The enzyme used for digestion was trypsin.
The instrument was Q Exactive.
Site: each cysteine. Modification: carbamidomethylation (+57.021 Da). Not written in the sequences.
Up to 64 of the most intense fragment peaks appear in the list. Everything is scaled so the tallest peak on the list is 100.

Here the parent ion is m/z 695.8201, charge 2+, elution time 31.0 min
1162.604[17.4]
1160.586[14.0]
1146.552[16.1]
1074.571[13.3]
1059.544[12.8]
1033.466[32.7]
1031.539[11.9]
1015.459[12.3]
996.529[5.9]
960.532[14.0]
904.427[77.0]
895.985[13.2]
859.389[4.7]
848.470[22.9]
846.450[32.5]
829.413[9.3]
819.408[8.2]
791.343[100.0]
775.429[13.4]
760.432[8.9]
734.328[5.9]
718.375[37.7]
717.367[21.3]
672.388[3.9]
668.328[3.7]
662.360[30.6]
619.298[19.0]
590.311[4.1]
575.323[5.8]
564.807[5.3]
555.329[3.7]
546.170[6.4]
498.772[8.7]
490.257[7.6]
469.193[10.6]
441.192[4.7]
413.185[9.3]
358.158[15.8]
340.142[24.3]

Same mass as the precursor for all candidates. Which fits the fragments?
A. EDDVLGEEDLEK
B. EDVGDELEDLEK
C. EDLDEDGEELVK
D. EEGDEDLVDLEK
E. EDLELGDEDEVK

E - EDLELGDEDEVK.

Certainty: 0.99
Peak identities: y7+ (791.343), y8+ (904.427), y9+ (1033.466), y5+ (619.298), y10+ (1146.552), b3+ (358.158), y9-H2O+ (1015.459), b4-H2O+ (469.193), y4+ (490.257), y6+ (734.328)